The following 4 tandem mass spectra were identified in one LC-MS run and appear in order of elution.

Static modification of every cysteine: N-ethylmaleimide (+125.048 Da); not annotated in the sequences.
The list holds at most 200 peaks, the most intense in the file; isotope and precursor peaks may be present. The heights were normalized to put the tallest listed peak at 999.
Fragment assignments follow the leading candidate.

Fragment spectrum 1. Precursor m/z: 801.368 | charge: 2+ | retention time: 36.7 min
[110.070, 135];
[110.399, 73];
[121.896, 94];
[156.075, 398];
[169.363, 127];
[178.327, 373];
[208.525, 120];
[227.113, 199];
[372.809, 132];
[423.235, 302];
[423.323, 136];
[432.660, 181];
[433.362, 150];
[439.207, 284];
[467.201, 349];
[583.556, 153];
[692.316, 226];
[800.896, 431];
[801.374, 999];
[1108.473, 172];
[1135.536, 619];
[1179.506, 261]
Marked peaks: 156.075 [y1 +H] | 227.113 [y2 +A] | 423.235 [y4 +PV] | 1135.536 [y12] | 467.201 [b5] | 692.316 [b8 +PGA] | 1108.473 [b12] | 1179.506 [b13 +A] | 439.207 [a5] | 801.374 [p 2+] | 110.070 [immonium H]
Rank 1: ANSGHPGAPMGMAPVAH
Est. probability: 0.90
Also possible: none found
Formula: C67H104N22O20S2 | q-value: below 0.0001 | Neutral mass: 1600.721 Da | Cleavage: one end was not made by the enzyme

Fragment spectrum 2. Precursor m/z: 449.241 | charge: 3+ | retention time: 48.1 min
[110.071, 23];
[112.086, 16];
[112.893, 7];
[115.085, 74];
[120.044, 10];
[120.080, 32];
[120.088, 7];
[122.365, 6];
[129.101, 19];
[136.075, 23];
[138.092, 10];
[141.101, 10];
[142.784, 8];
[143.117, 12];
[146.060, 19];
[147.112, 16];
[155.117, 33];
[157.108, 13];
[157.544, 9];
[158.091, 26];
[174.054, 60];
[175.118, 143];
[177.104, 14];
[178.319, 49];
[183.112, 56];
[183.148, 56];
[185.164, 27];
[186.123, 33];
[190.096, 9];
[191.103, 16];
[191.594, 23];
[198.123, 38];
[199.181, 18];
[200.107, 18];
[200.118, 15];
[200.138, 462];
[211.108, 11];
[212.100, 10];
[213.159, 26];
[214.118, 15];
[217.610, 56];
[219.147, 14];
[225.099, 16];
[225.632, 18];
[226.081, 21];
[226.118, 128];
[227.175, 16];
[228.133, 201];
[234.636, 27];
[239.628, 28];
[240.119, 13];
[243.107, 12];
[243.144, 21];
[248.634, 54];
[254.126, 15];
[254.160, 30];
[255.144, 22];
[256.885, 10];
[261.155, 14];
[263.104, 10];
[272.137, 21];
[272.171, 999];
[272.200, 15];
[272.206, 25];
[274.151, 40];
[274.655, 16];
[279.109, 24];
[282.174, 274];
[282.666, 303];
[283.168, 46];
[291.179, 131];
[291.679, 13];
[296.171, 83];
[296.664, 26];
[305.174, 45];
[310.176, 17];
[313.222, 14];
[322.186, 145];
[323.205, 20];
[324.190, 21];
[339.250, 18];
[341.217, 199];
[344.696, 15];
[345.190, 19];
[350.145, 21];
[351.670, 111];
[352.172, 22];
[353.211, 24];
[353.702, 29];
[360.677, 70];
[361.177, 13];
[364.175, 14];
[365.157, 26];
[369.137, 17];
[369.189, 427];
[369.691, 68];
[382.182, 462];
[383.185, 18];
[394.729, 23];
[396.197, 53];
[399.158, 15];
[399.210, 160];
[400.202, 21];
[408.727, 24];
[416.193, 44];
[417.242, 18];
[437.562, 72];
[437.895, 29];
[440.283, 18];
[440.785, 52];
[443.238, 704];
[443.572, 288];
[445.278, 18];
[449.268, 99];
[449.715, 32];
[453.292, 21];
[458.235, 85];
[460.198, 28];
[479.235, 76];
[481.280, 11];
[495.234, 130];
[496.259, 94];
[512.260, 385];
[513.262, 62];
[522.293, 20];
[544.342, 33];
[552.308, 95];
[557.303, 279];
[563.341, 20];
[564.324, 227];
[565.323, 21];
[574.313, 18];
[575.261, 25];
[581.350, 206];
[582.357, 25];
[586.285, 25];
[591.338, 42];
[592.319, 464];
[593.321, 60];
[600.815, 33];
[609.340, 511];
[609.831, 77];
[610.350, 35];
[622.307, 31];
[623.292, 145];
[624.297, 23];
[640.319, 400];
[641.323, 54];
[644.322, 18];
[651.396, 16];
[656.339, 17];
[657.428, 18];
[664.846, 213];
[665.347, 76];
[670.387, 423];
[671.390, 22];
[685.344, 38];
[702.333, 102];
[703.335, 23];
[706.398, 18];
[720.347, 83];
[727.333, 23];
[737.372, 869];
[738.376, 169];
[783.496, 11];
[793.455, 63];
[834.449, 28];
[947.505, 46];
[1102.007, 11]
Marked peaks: 175.118 [y1 +R] | 322.186 [y2 +F] | 512.260 [y3 +W(kyn)] | 640.319 [y4 +Q] | 737.372 [y5 +P] | 369.189 [y5 2+] | 947.505 [y7 +PI] | 552.308 [y8 2+ +R] | 243.107 [b2 +QN] | 399.210 [b3 +R] | 200.107 [b3 2+] | 496.259 [b4 +P] | 248.634 [b4 2+] | 609.340 [b5 +I] | 305.174 [b5 2+] | 706.398 [b6 +P] | 353.702 [b6 2+] | 834.449 [b7 +Q] | 157.108 [y1-H2O] | 158.091 [y1-NH3] | 495.234 [y3-NH3] | 622.307 [y4-H2O] | 623.292 [y4-NH3] | 720.347 [y5-NH3] | 360.677 [y5-NH3 2+] | 600.815 [y9-NH3 2+] | 225.099 [b2-H2O] | 226.081 [b2-NH3] | 382.182 [b3-NH3] | 191.103 [b3-H2O 2+] | 191.594 [b3-NH3 2+] | 479.235 [b4-NH3] | 239.628 [b4-H2O 2+] | 240.119 [b4-NH3 2+] | 591.338 [b5-H2O] | 592.319 [b5-NH3] | 296.171 [b5-H2O 2+] | 296.664 [b5-NH3 2+] | 344.696 [b6-H2O 2+] | 345.190 [b6-NH3 2+] | 408.727 [b7-H2O 2+] | 581.350 [a5] | 443.238 [p-H2O 3+] | 198.123 [PQ-CO internal] | 226.118 [PQ internal] | 254.160 [RP internal] | 416.193 [PQW(kyn) internal] | 112.086 [immonium R-NH3] | 120.080 [immonium F] | 361.177 [y5-NH3 2+ iso1] | 369.691 [y5 2+ iso1] | 383.185 [b3-NH3 iso1] | 443.572 [p-H2O 3+ iso1] | 513.262 [y3 iso1] | 582.357 [a5 iso1] | 593.321 [b5-NH3 iso1] | 624.297 [y4-NH3 iso1] | 641.323 [y4 iso1] | 738.376 [y5 iso1]
Rank 1: QNRPIPQW(kyn)FR
Est. probability: 0.90
Also possible: none found
Formula: C61H92N20O15 | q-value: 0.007 | Neutral mass: 1344.701 Da

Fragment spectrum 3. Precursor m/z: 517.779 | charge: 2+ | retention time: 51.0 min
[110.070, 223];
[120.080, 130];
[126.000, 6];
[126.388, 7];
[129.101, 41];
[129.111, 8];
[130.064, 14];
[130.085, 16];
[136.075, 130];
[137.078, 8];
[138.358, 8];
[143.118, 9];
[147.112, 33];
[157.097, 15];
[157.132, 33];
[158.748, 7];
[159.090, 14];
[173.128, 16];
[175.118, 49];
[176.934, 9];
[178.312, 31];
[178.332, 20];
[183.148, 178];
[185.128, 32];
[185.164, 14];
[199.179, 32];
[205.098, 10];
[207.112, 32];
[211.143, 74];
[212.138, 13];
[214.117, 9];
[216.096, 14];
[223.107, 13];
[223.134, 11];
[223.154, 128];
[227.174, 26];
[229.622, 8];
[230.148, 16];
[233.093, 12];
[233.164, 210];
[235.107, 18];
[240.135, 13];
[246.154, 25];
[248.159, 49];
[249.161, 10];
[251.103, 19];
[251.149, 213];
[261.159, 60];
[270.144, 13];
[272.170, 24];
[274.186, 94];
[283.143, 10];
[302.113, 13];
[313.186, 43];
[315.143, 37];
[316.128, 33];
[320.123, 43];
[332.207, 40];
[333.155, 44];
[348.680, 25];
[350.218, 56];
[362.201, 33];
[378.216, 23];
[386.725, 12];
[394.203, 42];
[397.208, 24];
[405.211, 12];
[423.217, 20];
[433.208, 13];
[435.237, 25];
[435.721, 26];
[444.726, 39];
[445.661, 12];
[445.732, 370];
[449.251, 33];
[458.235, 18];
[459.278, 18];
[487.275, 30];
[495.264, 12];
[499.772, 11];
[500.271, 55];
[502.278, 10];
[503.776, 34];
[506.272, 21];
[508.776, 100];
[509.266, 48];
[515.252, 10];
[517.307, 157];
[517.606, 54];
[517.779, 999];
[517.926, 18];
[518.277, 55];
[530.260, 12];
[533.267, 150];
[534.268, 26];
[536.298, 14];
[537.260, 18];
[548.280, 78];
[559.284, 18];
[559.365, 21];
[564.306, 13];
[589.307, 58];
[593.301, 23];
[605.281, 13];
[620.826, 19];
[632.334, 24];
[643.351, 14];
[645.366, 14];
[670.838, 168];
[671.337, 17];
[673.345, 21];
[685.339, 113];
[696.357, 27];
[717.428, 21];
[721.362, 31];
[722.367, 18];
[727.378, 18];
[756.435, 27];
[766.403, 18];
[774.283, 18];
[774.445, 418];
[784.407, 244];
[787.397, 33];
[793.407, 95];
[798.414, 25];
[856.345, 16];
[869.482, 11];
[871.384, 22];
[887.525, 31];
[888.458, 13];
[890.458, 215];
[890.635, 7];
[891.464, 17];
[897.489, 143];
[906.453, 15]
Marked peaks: 147.112 [y1 +K] | 248.159 [y2 +T] | 362.201 [y3 +N] | 548.280 [y4 +W] | 685.339 [y5 +H] | 784.407 [y6 +V] | 897.489 [y7 +L] | 449.251 [y7 2+] | 251.149 [b2 +HL] | 350.218 [b3 +V] | 487.275 [b4 +H] | 787.397 [b6 +WN] | 394.203 [b6 2+] | 444.726 [b7 2+ +T] | 129.101 [y1-H2O] | 130.085 [y1-NH3] | 230.148 [y2-H2O] | 766.403 [y6-H2O] | 332.207 [b3-H2O] | 435.721 [b7-H2O 2+] | 223.154 [a2] | 459.278 [a4] | 508.776 [p-H2O 2+] | 509.266 [p-NH3 2+] | 517.779 [p 2+] | 536.298 [LVHW internal] | 110.070 [immonium H] | 159.090 [immonium W] | 249.161 [y2 iso1] | 518.277 [p 2+ iso1]
Rank 1: HLVHWNTK
Est. probability: 0.99
Also possible: none found
Formula: C48H71N15O11 | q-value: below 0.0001 | Protein match: Carbonic anhydrase 2 (CA2, P00921) | Neutral mass: 1033.543 Da | Cleavage: one end was not made by the enzyme

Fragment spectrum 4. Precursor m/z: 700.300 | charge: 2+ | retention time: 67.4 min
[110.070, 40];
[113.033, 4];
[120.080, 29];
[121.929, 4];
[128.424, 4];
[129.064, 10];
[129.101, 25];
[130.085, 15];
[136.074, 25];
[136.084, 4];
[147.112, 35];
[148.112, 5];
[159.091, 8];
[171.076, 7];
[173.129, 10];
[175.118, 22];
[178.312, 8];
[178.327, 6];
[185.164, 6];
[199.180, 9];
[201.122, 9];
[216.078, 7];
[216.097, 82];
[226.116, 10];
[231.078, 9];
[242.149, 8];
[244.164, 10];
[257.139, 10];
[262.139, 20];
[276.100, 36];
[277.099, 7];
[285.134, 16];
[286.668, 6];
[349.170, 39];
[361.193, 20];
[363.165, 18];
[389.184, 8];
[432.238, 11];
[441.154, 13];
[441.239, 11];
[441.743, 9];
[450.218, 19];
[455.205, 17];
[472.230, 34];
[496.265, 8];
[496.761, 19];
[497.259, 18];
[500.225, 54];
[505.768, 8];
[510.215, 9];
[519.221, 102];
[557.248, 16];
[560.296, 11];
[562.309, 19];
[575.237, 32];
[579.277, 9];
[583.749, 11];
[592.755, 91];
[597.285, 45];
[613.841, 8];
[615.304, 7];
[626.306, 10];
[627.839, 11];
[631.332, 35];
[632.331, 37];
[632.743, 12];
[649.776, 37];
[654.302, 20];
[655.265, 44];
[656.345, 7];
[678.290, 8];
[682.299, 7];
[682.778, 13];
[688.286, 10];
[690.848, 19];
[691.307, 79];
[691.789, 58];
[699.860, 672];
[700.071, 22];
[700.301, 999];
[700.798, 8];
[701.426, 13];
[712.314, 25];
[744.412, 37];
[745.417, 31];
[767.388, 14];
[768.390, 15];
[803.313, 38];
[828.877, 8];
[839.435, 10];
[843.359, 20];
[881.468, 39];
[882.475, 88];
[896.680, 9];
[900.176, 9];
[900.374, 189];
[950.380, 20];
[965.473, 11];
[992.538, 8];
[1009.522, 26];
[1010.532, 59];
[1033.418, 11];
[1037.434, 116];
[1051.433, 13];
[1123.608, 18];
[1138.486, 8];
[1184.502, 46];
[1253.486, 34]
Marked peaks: 147.112 [y1 +K] | 262.139 [y2 +D] | 349.170 [y3 +S] | 450.218 [y4 +T] | 597.285 [y5 +F] | 712.314 [y6 +D] | 843.359 [y7 +M] | 900.374 [y8 +G] | 1037.434 [y9 +H] | 519.221 [y9 2+] | 1184.502 [y10 +F] | 592.755 [y10 2+] | 649.776 [y11 2+ +N] | 216.097 [b2 +TN] | 363.165 [b3 +F] | 500.225 [b4 +H] | 557.248 [b5 +G] | 688.286 [b6 +M] | 803.313 [b7 +D] | 950.380 [b8 +F] | 1051.433 [b9 +T] | 1253.486 [b11 +SD] | 129.101 [y1-H2O] | 130.085 [y1-NH3] | 579.277 [y5-H2O] | 510.215 [y9-H2O 2+] | 583.749 [y10-H2O 2+] | 1033.418 [b9-H2O] | 472.230 [a4] | 691.789 [p-NH3 2+] | 700.301 [p 2+] | 257.139 [FH-CO internal] | 285.134 [FH internal] | 441.154 [HGMD internal] | 110.070 [immonium H] | 120.080 [immonium F] | 700.798 [p 2+ iso1]
Rank 1: TNFHGMDFTSDK
Est. probability: 0.99
Also possible: none found
Formula: C60H86N16O21S | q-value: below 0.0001 | Protein match: Small ribosomal subunit protein eS1 (RPS1, A0A511K9V3) | Neutral mass: 1398.585 Da | Cleavage: one end was not made by the enzyme

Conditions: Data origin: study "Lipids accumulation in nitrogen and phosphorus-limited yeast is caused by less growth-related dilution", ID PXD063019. Species in the dataset: Yarrowia lipolytica and Rhodotorula toruloides. Experimental condition: strain: IFO0880; material: cells; method: label-free data-dependent acquisition, Orbitrap Fusion Lumos. The sample was digested using trypsin. MS/MS fragmentation: HCD.